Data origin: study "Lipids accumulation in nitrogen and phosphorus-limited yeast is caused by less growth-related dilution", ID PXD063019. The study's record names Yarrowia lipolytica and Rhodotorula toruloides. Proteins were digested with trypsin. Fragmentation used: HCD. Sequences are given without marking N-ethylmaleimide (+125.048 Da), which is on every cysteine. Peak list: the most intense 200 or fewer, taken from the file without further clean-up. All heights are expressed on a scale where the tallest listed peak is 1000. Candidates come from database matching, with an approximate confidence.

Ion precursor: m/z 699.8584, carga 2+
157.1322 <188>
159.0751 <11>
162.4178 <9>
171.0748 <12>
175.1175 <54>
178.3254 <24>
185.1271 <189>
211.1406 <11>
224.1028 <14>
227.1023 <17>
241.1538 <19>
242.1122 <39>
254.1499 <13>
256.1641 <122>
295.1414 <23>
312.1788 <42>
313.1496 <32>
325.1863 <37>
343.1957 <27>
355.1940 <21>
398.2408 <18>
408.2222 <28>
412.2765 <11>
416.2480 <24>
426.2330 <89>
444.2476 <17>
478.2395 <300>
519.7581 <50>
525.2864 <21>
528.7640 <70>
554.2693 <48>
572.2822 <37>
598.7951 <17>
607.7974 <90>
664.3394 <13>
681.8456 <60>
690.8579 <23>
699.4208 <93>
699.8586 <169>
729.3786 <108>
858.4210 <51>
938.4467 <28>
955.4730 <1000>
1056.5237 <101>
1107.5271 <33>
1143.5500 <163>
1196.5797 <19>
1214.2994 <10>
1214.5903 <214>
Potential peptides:
* AIASTPEGFNVHR | 99%
PTMs: none | Calculated mass: 1397.7052 Da | Mass error: -2.1 ppm | Explained intensity: 86% | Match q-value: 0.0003 | Precursor neutral mass: 1397.702 Da | Stretches of unproven order: G8-F9, N10-V11
Ions assigned: 157.1322 (a2); 159.0751 (int(AS)); 175.1175 (y1); 185.1271 (b2); 227.1023 (int(PE)); 256.1641 (b3); 312.1788 (y2); 325.1863 (b4-H2O); 343.1957 (b4); 416.2480 (a5); 426.2330 (b5-H2O); 444.2476 (b5); 478.2395 (y8++); 519.7581 (y9-H2O++); 525.2864 (y4); 528.7640 (y9++); 572.2822 (y10++); 598.7951 (y11-H2O++); 607.7974 (y11++); 664.3394 (y12++); 690.8579 (precursor-H2O++); 699.8586 (precursor++); 729.3786 (y6); 858.4210 (y7); 938.4467 (y8-NH3); 955.4730 (y8); 1056.5237 (y9); 1143.5500 (y10); 1196.5797 (y11-H2O); 1214.5903 (y11)